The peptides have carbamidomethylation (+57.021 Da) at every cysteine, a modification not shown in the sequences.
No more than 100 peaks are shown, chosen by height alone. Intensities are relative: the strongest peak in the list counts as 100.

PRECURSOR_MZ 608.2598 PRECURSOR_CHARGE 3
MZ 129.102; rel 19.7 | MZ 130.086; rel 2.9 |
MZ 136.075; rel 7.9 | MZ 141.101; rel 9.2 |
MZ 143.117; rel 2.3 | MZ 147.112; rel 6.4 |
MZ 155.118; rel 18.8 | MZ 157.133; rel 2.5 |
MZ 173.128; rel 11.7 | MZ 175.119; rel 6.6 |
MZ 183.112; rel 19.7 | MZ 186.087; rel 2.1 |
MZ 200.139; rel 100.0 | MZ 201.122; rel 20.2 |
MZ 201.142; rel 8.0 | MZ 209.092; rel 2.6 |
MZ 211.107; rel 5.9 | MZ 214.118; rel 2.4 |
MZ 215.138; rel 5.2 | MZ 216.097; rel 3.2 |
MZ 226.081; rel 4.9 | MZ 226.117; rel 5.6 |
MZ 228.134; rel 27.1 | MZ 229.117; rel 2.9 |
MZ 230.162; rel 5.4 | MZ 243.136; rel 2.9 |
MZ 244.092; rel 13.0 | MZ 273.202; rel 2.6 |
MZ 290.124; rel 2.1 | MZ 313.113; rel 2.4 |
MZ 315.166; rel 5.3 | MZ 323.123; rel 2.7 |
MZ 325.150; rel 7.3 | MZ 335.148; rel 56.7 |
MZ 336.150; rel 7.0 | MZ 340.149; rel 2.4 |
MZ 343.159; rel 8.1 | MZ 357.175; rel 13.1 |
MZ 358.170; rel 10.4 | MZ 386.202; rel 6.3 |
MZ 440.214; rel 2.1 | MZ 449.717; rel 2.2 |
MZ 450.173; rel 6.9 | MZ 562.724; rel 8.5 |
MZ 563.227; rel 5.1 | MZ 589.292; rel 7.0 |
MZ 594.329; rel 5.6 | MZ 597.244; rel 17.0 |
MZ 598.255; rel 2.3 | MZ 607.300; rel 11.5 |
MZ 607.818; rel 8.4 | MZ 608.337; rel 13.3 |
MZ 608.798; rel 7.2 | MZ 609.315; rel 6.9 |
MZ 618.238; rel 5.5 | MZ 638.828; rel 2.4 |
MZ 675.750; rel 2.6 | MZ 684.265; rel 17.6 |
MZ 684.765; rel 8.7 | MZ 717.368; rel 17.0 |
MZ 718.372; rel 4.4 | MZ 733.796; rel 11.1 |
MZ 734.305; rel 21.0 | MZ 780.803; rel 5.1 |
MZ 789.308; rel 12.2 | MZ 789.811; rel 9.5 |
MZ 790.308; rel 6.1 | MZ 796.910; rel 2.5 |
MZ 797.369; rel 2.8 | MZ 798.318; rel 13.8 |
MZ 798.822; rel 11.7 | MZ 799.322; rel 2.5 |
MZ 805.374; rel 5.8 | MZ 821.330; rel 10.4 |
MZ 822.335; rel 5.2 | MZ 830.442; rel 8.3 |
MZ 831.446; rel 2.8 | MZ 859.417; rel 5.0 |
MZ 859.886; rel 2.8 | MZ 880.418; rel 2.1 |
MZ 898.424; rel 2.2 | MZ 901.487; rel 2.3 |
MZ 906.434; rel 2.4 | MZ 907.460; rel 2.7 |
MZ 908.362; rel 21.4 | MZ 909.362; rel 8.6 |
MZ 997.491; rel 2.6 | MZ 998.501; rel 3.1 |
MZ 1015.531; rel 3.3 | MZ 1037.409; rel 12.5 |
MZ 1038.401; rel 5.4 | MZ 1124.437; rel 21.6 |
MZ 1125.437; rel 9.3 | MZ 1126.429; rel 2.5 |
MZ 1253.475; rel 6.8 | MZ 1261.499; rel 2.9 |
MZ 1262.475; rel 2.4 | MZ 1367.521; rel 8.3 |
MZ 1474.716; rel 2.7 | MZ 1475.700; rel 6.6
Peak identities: y1 +R (175.12), y2 +C (335.15), y3 +D (450.17), y4 +F (597.24), y5 +H (734.31), y6 +S (821.33), y7 +S (908.36), y8 +E (1037.41), y9 +S (1124.44), y9(2+) (562.72), y10 +E (1253.48), y11 +N (1367.52), y11(2+) (684.27), y12(2+) +V (733.80), y13(2+) +E (798.32), b2 +NI (228.13), b3 +E (357.18), y4-H2O(2+) (290.12), y10-H2O(2+) (618.24), y11-NH3(2+) (675.75), y13-H2O(2+) (789.31), b2-NH3 (211.11), b3-NH3 (340.15), a2 (200.14), int(EV-CO) (201.12), int(VN) (214.12), int(NE-CO) (216.10), int(NE-H2O) (226.08), int(EV) (229.12), int(NE) (244.09), int(EVN-H2O) (325.15), int(EVN) (343.16), a2 M+1 (201.14), y2 M+1 (336.15), y9(2+) M+1 (563.23), y11(2+) M+1 (684.77), y13-H2O(2+) M+1 (789.81), y13-H2O(2+) M+2 (790.31), y13(2+) M+1 (798.82), y13(2+) M+2 (799.32), y6 M+1 (822.34), y7 M+1 (909.36), y9 M+1 (1125.44)
Top candidate: NIEVNESESSHFDCR
Probability correct: 99%
Formula: C73H111N23O30S
Precursor mass error: -0.7 ppm
Cleavages seen: 13 of 14
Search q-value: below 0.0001
Measured neutral mass: 1821.758 Da

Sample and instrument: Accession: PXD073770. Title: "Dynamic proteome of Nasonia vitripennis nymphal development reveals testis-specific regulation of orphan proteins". Species: Nasonia vitripennis. Proteins were proteolysed with trypsin. Mass spectrometer: Q Exactive HF.